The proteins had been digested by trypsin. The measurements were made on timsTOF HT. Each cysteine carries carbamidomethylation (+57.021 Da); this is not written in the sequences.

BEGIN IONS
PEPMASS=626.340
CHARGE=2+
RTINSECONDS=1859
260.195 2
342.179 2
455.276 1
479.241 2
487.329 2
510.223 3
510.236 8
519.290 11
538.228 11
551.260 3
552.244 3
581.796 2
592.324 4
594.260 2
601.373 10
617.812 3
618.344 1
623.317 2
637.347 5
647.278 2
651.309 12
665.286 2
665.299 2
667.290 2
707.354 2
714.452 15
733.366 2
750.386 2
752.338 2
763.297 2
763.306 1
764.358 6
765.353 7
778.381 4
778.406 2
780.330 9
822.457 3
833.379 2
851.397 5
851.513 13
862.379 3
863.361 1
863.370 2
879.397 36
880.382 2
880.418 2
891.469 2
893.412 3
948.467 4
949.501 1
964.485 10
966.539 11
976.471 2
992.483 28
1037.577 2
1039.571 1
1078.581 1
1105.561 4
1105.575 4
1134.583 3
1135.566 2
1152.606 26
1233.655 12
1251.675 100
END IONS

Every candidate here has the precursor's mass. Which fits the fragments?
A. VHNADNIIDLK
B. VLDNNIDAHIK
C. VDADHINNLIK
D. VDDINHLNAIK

C, peptide VDADHINNLIK. b and y ion matches: 5 for A, 4 for B, 15 for C and 6 for D.

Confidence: 0.99
Peak annotations:
1251.675,precursor
879.397,b(8)
992.483,b(9)
1152.606,y(10)
714.452,y(6)
851.513,y(7)
651.309,b(6)
538.228,b(5)
519.290,y(9)++
966.539,y(8)
964.485,a(9)
601.373,y(5)
510.236,a(5)
765.353,b(7)
851.397,a(8)
1105.561,b(10)
1134.583,y(10)-H2O
862.379,b(8)-NH3
260.195,y(2)
1037.577,y(9)
623.317,a(6)
1135.566,y(10)-NH3
479.241,internal-HINN
487.329,y(4)
342.179,internal-INN
949.501,y(8)-NH3